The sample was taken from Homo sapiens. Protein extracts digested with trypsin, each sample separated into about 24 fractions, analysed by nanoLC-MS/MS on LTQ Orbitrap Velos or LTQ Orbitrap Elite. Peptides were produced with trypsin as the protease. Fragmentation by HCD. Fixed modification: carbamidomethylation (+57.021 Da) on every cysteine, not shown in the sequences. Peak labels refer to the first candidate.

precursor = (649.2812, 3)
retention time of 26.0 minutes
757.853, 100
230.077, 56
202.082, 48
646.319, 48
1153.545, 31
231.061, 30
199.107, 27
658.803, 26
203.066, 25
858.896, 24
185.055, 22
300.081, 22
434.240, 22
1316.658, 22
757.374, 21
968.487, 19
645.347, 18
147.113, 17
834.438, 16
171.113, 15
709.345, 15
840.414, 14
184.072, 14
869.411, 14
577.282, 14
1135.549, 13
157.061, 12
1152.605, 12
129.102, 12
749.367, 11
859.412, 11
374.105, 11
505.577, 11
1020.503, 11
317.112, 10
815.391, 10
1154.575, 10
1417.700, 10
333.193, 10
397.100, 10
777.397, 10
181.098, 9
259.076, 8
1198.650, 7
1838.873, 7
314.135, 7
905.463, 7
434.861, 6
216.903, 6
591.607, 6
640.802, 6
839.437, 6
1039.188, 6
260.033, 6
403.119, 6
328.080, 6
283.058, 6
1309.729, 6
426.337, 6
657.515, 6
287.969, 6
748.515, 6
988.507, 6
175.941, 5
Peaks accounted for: 147.113 is y1 +K, 333.193 is y2 +W, 434.240 is y3 +T, 646.319 is y5 +PN(+0.98), 840.414 is y7 +GH, 1153.545 is y10 +GQQ, 577.282 is y10++, 658.803 is y11++ +Y, 757.853 is y13++ +PT, 858.896 is y15++ +SD, 230.077 is b2 +ND, 317.112 is b3 +S, 129.102 is y1-H2O, 1135.549 is y10-H2O, 300.081 is b3-NH3, 202.082 is a2, 171.113 is int(PT-CO), 181.098 is int(PT-H2O), 185.055 is int(DS-H2O), 199.107 is int(PT), 203.066 is int(DS), 314.135 is int(DPT)
Possible peptides:
1. NDSDPTYGQQGHPN(+0.98)TWK (confident)
Mods: deamidation on N14 | Formula: C83H116N24O31 | Precursor error: -1.1 ppm | Backbone bonds with an ion: 10 of 16 | Protein match: Lipoma-preferred partner (LPP, Q93052) | Residues: 311-327 | Organism: Homo sapiens